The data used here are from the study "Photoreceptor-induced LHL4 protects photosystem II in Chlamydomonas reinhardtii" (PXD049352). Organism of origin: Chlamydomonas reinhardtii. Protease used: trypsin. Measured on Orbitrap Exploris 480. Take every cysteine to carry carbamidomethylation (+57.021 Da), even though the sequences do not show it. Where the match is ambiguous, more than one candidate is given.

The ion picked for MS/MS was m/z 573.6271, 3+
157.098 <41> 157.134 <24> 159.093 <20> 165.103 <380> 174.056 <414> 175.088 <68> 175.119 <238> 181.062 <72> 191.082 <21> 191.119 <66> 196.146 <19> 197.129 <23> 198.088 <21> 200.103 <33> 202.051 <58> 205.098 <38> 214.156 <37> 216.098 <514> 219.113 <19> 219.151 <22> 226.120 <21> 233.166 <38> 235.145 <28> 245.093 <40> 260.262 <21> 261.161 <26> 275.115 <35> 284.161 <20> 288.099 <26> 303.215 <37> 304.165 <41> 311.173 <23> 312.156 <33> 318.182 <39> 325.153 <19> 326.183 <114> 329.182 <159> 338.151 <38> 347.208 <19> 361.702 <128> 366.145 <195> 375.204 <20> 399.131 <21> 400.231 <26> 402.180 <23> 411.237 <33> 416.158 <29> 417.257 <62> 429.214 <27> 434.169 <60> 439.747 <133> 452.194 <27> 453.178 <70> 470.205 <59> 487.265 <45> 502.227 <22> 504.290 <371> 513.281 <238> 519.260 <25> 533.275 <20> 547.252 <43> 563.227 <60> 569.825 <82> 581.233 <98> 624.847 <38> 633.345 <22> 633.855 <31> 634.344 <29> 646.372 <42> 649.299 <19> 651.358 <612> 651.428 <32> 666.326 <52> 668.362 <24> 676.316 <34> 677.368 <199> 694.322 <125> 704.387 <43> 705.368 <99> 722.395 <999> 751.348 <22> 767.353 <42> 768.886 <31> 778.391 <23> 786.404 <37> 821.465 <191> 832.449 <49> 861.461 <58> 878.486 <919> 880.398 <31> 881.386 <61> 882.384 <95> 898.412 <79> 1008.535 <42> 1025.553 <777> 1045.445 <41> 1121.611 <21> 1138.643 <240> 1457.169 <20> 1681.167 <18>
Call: FW(diox)SQIFGVAFSNKR
Match probability: 90%
Mods: dioxidation on W2
Monoisotopic mass: 1717.8576 Da
Precursor mass error: +1.1 ppm
Explained intensity: 79%
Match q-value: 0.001
Protein's organism: Chlamydomonas reinhardtii
Precursor neutral mass: 1717.859 Da
Peak labels: [(722.395, "y6"), (878.486, "y8"), (1025.553, "y9"), (651.358, "y5"), (216.098, "int SQ"), (504.290, "y4"), (1138.643, "y10"), (513.281, "y9^2"), (175.119, "y1"), (677.368, "y12^2"), (366.145, "b2"), (821.465, "y7"), (329.182, "int SQI"), (439.747, "y8^2"), (361.702, "y6^2"), (694.322, "b5"), (326.183, "y5^2"), (705.368, "y6-NH3"), (581.233, "b4"), (569.825, "y10^2"), (898.412, "b7"), (453.178, "b3"), (191.119, "int AF-CO"), (417.257, "y3"), (881.386, "b7-NH3"), (434.169, "int W(diox)SQ"), (563.227, "b4-H2O"), (861.461, "y8-NH3"), (666.326, "a5"), (487.265, "y4-NH3"), (704.387, "y6-H2O"), (547.252, "int W(diox)SQI"), (1008.535, "y9-NH3"), (157.098, "int GV"), (304.165, "int FGV"), (318.182, "int IFG"), (338.151, "a2"), (624.847, "y11-H2O^2"), (233.166, "int IF-CO"), (205.098, "int FG"), (786.404, "y13^2"), (303.215, "y2"), (676.316, "b5-H2O"), (411.237, "y7^2"), (880.398, "b7-H2O"), (633.855, "y11^2"), (416.158, "int W(diox)SQ-H2O"), (400.231, "y3-NH3"), (261.161, "int IF"), (668.362, "y12-H2O^2"), (311.173, "int SQI-H2O"), (633.345, "y5-H2O"), (198.088, "int SQ-H2O"), (1121.611, "y10-NH3"), (159.093, "W immonium"), (375.204, "int FGVA"), (219.113, "int AF")]